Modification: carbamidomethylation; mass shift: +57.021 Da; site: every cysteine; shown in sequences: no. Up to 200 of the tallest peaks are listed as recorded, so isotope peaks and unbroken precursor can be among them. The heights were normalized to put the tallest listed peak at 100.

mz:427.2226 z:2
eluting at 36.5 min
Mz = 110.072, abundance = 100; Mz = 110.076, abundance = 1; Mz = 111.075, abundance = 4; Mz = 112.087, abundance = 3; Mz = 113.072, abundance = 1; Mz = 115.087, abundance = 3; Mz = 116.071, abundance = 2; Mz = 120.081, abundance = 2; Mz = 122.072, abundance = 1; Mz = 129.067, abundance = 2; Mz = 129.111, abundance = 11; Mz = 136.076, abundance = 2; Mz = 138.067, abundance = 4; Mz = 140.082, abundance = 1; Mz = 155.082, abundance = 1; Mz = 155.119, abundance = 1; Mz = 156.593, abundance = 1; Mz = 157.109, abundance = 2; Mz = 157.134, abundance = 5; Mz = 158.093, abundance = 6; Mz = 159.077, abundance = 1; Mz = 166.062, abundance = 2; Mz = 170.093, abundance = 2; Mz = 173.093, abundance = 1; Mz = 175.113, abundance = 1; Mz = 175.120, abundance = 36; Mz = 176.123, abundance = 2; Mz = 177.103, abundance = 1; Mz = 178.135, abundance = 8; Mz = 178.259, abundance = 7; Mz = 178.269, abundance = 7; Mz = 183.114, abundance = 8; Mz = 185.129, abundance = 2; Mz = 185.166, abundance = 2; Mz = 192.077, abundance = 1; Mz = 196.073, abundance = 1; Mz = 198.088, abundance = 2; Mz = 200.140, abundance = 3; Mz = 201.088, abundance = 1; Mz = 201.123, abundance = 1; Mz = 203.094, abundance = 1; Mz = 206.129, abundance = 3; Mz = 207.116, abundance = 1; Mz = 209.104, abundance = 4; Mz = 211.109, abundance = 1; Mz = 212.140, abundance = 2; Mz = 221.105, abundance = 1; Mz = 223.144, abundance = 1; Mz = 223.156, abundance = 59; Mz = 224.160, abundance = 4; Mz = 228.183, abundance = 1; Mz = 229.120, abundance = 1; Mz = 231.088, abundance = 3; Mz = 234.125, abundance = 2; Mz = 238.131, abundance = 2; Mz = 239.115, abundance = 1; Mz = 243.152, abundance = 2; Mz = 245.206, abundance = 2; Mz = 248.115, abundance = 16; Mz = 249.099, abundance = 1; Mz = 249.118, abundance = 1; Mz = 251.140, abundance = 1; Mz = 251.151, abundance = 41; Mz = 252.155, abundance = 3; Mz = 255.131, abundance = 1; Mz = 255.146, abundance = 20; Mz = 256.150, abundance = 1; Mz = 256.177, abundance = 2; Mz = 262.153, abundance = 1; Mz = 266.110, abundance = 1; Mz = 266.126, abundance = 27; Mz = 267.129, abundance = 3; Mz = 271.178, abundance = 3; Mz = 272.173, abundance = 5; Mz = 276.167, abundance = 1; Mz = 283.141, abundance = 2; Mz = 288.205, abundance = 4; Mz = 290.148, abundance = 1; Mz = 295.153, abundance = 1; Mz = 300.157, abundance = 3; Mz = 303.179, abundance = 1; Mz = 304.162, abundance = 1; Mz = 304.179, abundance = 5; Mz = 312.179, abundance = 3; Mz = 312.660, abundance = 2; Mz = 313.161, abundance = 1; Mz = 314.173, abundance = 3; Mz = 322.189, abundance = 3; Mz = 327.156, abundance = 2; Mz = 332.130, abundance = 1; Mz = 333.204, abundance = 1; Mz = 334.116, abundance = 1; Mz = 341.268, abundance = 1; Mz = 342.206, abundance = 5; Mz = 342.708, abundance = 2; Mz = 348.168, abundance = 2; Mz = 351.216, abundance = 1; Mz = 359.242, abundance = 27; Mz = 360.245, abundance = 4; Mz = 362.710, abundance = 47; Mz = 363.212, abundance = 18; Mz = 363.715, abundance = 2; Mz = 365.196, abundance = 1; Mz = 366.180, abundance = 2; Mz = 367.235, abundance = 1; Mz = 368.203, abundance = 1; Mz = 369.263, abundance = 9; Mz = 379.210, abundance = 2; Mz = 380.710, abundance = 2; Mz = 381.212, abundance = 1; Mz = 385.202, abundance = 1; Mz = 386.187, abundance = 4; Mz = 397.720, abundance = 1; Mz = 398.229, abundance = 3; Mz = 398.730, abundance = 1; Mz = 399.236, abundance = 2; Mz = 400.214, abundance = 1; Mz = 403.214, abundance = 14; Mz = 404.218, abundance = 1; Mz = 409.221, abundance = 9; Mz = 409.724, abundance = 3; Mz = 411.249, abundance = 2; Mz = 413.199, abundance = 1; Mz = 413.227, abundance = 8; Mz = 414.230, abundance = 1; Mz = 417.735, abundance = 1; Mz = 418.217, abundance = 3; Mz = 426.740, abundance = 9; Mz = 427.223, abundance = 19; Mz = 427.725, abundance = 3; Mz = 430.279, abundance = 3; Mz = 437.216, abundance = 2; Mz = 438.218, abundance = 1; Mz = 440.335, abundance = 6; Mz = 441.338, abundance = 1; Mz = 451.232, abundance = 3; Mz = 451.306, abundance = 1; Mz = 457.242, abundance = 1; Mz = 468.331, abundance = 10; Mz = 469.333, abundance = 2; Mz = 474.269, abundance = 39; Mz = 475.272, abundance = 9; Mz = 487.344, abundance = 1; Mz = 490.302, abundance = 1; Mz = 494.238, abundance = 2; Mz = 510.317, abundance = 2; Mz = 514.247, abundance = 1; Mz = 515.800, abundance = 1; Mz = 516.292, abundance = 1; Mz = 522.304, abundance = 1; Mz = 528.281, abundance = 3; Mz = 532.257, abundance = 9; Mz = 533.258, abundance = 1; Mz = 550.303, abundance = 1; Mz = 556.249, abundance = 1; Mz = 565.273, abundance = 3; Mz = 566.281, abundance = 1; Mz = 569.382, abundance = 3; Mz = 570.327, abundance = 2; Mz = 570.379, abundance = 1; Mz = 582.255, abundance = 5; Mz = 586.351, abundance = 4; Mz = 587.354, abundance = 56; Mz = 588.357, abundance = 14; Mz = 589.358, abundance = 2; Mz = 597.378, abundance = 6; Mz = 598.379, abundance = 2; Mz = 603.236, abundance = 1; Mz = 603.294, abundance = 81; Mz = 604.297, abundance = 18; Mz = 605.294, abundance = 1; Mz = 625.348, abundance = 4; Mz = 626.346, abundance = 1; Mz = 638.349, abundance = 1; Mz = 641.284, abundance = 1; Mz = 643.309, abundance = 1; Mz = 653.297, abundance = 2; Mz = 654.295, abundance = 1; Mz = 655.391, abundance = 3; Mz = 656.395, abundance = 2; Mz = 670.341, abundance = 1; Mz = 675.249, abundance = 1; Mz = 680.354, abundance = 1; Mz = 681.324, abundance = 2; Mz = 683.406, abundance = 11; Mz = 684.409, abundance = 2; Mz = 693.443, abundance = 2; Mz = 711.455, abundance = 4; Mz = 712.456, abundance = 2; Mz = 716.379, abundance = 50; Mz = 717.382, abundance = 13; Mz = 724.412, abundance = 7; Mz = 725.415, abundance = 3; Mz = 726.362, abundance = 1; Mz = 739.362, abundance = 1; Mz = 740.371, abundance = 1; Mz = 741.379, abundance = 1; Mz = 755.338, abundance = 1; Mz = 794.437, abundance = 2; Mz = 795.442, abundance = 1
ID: HLAEMPR
Confidence in the match: very high
Calculated mass: 852.4276 Da | Precursor mass error: +3.6 ppm | Share of listed intensity explained: 47% | Cleavages seen: 6 of 6 | Organism: Rhizobium etli | Residues the ladder does not order: none
What each peak is: 110.07: immonium H | 603.29: y5 | 223.16: a2 | 716.38: y6 | 251.15: b2 | 175.12: y1 | 255.15: y2-NH3 | 427.22: p^2 | 604.30: y5 isotope | 403.21: y3 | 717.38: y6 isotope | 532.26: y4 | 158.09: y1-NH3 | 272.17: y2 | 157.13: int. LA-CO | 304.18: b3-H2O | 111.08: immonium H isotope | 224.16: a2 isotope | 386.19: y3-NH3 | 451.23: b4 | 427.73: p^2 isotope | 252.16: b2 isotope | 314.17: int. LAE | 418.22: p-H2O^2 | 112.09: immonium R-NH3 | 322.19: b3 | 185.13: int. LA | 176.12: y1 isotope | 157.11: y1-H2O | 533.26: y4 isotope | 256.15: y2-NH3 isotope | 514.25: y4-H2O | 404.22: y3 isotope | 201.09: int. AE | 173.09: int. AE-CO | 332.13: int. AEM | 385.20: y3-H2O
Probable co-eluting peptide: GAHLDAIR (2+, m/z 426.74): 129.07: b2 | 266.13: b3 | 288.21: y2 | 359.24: y3 | 379.21: b4 | 474.27: y4 | 494.24: b5 | 565.27: b6 | 587.35: y5 | 724.41: y6

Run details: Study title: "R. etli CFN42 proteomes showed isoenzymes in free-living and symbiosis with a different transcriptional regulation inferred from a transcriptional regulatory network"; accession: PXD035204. Sample organism: Rhizobium etli CFN 42. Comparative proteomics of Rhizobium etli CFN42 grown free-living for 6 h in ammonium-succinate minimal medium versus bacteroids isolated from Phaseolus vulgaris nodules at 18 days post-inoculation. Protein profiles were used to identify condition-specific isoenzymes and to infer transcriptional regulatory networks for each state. Recorded for this sample: strain: CFN42; material: bacteroids from root nodules; setting: symbiosis with Phaseolus vulgaris; time: 18 days post-inoculation. Protein cleavage by trypsin. MS instrument: LTQ | fragmentation: HCD.